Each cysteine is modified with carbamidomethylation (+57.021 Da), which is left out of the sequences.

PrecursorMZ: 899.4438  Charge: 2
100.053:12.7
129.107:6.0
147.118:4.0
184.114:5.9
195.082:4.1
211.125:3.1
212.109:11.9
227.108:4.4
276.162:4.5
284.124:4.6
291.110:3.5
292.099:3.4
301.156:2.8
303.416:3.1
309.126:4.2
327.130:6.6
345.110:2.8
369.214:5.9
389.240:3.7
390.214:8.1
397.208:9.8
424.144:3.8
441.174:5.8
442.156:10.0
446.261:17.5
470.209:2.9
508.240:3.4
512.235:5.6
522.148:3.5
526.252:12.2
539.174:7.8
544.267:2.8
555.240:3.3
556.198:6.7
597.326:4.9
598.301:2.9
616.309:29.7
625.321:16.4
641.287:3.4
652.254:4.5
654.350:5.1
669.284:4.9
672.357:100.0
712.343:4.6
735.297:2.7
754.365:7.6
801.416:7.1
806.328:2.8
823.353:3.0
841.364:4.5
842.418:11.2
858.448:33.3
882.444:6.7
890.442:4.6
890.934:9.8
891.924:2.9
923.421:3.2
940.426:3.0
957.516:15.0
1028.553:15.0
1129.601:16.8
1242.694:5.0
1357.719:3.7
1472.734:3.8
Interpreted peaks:
390.214 → y3
616.309 → y5
801.416 → y7
858.448 → y8
957.516 → y9
1028.553 → y10
1129.601 → y11
1242.694 → y12
1357.719 → y13
1472.734 → y14
842.418 → y16++
441.174 → b4
556.198 → b5
669.284 → b6
841.364 → b8
940.426 → b9
598.301 → y5-H2O
424.144 → b4-NH3
539.174 → b5-NH3
652.254 → b6-NH3
823.353 → b8-H2O
923.421 → b9-NH3
641.287 → a6
890.442 → prec-H2O++
890.934 → prec-NH3++
284.124 → int. PEG
327.130 → int. PND
442.156 → int. PNDD
555.240 → int. PNDDL
Suggested sequence: NPNDDLTAVGGKPEGWK
Chance of being right: 99%
Chemical formula: C78H120N22O27
Intensity explained: 45%
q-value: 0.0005
Neutral mass: 1796.873 Da
Stretches of unproven order: P2-N3, G11-K12, P13-E14, G15-K17

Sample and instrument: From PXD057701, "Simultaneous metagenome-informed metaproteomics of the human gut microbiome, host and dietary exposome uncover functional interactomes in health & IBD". Species listed for the study: Homo sapiens and Mus musculus. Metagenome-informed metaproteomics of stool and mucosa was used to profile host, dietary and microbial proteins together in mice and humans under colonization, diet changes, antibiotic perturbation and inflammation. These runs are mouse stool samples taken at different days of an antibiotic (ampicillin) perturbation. The proteins underwent trypsin digestion. Fragmentation by HCD.